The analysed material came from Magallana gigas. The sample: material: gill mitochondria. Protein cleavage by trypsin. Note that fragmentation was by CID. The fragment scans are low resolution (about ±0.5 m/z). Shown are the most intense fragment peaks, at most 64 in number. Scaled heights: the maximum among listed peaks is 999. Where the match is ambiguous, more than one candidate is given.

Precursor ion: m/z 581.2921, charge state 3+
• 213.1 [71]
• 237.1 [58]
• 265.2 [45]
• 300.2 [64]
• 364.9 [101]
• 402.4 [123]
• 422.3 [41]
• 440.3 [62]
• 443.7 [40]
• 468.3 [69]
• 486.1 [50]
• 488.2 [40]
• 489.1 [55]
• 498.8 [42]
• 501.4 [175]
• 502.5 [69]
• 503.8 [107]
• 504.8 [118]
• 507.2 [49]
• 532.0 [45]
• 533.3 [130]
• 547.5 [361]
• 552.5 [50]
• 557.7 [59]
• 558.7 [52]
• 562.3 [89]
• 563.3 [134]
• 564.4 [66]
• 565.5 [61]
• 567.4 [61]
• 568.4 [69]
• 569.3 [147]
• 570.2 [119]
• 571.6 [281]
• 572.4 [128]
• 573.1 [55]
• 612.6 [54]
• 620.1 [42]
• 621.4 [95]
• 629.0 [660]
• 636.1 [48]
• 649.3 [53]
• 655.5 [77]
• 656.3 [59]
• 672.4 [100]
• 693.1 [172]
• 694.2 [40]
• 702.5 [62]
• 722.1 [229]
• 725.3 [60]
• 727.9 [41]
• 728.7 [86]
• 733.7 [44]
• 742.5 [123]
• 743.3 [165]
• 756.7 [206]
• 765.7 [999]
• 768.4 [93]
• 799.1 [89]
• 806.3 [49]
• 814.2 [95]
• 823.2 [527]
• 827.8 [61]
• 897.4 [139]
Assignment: PDSWYSYDNLVVKR
Estimated probability: 99%
Chemical formula: C80H116N20O24
Precursor mass error: +4.2 ppm
Share of listed intensity explained: 50%
Residues the ladder does not order: N9-L10, V12-R14
Ion assignments:
• 213.1 [71] <b2>
• 237.1 [58] <none>
• 265.2 [45] <none>
• 300.2 [64] <b3>
• 364.9 [101] <y6(2+)>
• 402.4 [123] <y3>
• 422.3 [41] <y7(2+)>
• 440.3 [62] <none>
• 443.7 [40] <none>
• 468.3 [69] <b4-18>
• 486.1 [50] <b4>
• 488.2 [40] <none>
• 489.1 [55] <none>
• 498.8 [42] <none>
• 501.4 [175] <y4>
• 502.5 [69] <y4 13C>
• 503.8 [107] <y8(2+)>
• 504.8 [118] <none>
• 507.2 [49] <none>
• 532.0 [45] <none>
• 533.3 [130] <none>
• 547.5 [361] <y9(2+)>
• 552.5 [50] <none>
• 557.7 [59] <none>
• 558.7 [52] <none>
• 562.3 [89] <none>
• 563.3 [134] <none>
• 564.4 [66] <none>
• 565.5 [61] <none>
• 567.4 [61] <none>
• 568.4 [69] <none>
• 569.3 [147] <none>
• 570.2 [119] <none>
• 571.6 [281] <none>
• 572.4 [128] <none>
• 573.1 [55] <none>
• 612.6 [54] <none>
• 620.1 [42] <none>
• 621.4 [95] <b10(2+)>
• 629.0 [660] <y10(2+)>
• 636.1 [48] <none>
• 649.3 [53] <b5>
• 655.5 [77] <none>
• 656.3 [59] <none>
• 672.4 [100] <none>
• 693.1 [172] <none>
• 694.2 [40] <none>
• 702.5 [62] <none>
• 722.1 [229] <y11(2+)>
• 725.3 [60] <none>
• 727.9 [41] <none>
• 728.7 [86] <y6>
• 733.7 [44] <none>
• 742.5 [123] <none>
• 743.3 [165] <none>
• 756.7 [206] <none>
• 765.7 [999] <y12(2+)>
• 768.4 [93] <none>
• 799.1 [89] <none>
• 806.3 [49] <none>
• 814.2 [95] <none>
• 823.2 [527] <y13(2+)>
• 827.8 [61] <none>
• 897.4 [139] <none>